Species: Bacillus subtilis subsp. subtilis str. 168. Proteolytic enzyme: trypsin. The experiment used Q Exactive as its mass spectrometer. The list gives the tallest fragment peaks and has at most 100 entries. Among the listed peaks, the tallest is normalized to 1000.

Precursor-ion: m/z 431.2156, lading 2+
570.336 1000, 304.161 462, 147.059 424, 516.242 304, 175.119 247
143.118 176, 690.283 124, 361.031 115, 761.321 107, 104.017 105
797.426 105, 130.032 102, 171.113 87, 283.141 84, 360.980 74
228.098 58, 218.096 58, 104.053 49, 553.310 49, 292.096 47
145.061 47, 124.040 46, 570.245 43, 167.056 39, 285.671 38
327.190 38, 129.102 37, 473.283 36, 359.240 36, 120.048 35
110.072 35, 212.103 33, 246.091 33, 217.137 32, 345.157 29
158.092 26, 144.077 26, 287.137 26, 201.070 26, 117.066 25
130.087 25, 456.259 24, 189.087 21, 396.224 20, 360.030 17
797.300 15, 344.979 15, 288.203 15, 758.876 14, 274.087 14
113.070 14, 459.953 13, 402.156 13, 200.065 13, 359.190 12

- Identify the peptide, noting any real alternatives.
  SGM(+15.99)PNAIR (secure)

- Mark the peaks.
  y1 +R	175.119
y2 +I	288.203
y3 +A	359.240
y4 +N	473.283
y5 +P	570.336
y5++	285.671
y6++ +M(+15.99)	359.190
b2 +SG	145.061
b3 +M(+15.99)	292.096
y1-NH3	158.092
y4-NH3	456.259
y5-NH3	553.310
y6-CH4SO++	327.190
b3-CH4SO	228.098
b3-H2O	274.087
a2	117.066
internal PNA	283.141
internal PNAI	396.224
imm. M	104.053

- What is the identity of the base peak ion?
  m/z 570.336 = y5; the last 5 residues (PNAIR), charge 1+.

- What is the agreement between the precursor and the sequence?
  Calculated m/z: 431.2160; error: -0.9 ppm.

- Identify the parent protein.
  Nicotinate phosphoribosyltransferase (pncB, O32090), residues 241 to 248.

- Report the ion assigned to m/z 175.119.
  At m/z 175.119: y1, corresponding to the last residue (R), charge 1+.